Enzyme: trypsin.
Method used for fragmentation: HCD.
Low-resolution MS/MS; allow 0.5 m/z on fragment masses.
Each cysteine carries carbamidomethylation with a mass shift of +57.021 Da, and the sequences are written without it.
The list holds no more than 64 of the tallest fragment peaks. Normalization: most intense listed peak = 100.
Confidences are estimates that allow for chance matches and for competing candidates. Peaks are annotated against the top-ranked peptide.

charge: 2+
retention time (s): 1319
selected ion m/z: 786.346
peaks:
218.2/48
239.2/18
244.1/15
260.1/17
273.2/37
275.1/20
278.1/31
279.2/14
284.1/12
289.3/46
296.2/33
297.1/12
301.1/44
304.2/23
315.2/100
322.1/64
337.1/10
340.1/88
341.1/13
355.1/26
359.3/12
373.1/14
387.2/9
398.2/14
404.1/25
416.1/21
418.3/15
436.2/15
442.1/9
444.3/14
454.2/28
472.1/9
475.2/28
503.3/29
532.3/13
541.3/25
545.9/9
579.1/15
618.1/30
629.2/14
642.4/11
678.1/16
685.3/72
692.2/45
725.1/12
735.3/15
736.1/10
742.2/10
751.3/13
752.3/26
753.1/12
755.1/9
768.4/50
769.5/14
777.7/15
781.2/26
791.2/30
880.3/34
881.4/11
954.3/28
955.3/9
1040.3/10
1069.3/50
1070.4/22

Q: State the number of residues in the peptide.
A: Peptide length = 13 residues.

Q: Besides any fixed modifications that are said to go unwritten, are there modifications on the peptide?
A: None.

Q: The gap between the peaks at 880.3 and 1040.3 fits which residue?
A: The interval measures 160.0 and matches cysteine (C) with carbamidomethylation, residue mass 160.0.

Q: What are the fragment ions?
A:
218.2 → y2 +AK
289.3 → y3 +A
418.3 → y4 +E
532.3 → y5 +N
692.2 → y6 +C
791.2 → y7 +V
954.3 → y8 +Y
1069.3 → y9 +D
685.3 → y11++ +HY
340.1 → b3 +TTH
503.3 → b4 +Y
618.1 → b5 +D
781.2 → b6 +Y
880.3 → b7 +V
1040.3 → b8 +C
322.1 → b3-H2O
475.2 → a4
881.4 → b7 13C
955.3 → y8 13C
1070.4 → y9 13C

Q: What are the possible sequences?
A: TTHYDYVCNEAAK [0.99]

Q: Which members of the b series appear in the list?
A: b3, b4, b5, b6, b7 and b8.

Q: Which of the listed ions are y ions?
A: y2, y3, y4, y5, y6, y7, y8, y9 and y11.

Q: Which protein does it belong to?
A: 6,7-dimethyl-8-ribityllumazine synthase (ribH, P11998), residues 86 to 98.

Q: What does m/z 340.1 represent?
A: The signal at m/z 340.1 corresponds to b3, namely the first 3 residues (TTH), charge 1+.